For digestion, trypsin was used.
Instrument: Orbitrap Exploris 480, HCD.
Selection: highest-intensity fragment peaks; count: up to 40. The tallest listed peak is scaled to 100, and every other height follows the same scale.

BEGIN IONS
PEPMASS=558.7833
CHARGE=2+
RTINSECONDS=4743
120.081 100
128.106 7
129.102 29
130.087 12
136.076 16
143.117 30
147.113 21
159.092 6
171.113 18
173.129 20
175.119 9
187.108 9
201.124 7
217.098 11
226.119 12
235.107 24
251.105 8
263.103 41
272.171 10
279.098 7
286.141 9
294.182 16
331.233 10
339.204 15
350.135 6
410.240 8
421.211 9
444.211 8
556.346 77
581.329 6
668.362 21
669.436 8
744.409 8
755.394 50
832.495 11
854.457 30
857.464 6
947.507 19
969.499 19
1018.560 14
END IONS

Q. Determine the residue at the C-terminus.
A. Lysine, i.e. K.

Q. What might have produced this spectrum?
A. FDVSSTSVFK
Est. probability: 99%

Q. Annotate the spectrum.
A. 120.081: F immonium; 129.102: y1-18; 130.087: y1-17; 147.113: y1; 187.108: int VS; 235.107: a2; 263.103: b2; 294.182: y2; 581.329: y5; 668.362: y6; 755.394: y7; 854.457: y8

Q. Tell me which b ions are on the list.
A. b2.